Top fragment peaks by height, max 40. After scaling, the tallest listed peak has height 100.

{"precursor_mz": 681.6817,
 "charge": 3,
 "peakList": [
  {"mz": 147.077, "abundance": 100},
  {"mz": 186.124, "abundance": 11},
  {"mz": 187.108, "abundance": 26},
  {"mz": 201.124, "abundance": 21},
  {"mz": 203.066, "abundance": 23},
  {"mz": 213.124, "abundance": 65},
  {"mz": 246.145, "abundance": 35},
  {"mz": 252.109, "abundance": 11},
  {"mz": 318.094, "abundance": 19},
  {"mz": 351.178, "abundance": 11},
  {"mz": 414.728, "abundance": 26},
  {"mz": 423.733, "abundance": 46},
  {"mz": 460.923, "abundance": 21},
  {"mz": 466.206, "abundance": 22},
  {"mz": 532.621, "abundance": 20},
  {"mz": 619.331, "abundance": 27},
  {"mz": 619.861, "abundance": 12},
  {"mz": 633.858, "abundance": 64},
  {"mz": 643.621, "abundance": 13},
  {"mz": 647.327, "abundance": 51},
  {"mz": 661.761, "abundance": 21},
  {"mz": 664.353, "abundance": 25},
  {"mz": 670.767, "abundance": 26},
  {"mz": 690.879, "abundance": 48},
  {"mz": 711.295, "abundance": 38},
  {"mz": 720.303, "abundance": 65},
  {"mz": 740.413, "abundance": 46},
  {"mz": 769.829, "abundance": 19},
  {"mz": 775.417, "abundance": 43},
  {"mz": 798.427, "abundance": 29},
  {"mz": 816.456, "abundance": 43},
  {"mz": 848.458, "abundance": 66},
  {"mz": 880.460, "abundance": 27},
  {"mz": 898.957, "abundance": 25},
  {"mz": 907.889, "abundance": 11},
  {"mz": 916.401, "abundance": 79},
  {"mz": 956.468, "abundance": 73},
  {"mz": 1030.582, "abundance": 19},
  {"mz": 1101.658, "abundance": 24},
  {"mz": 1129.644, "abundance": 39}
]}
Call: AQRAGYKAAIVHNVDSDDL
Confidence: 99%
Modified residues: none
Formula: C87H139N27O30
Theoretical neutral mass: 2042.0181 Da
Share of listed intensity explained: 42%
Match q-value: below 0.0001
Protein: E3 ubiquitin-protein ligase RNF13 (Rnf13, O54965)
Residues: 111-129
Protein's organism: Mus musculus
Observed mass: 2042.023 Da
Marked peaks:
  318.094 internal DSD
  351.178 internal VHN
  414.728 b8-H2O²⁺
  423.733 b8²⁺
  466.206 internal HNVD
  619.331 a6
  633.858 b12²⁺
  647.327 b6
  690.879 b13²⁺
  740.413 b14²⁺
  775.417 b7
  898.957 b17²⁺
  956.468 b18²⁺
  1030.582 b10
  1101.658 a11
  1129.644 b11

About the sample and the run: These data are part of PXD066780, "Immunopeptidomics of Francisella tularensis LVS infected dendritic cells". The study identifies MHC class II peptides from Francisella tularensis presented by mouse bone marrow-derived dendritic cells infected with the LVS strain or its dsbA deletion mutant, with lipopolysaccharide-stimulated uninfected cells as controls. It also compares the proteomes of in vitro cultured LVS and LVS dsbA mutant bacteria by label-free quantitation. The peptides went into the measurement without being digested by a protease. Which instrument? Q Exactive.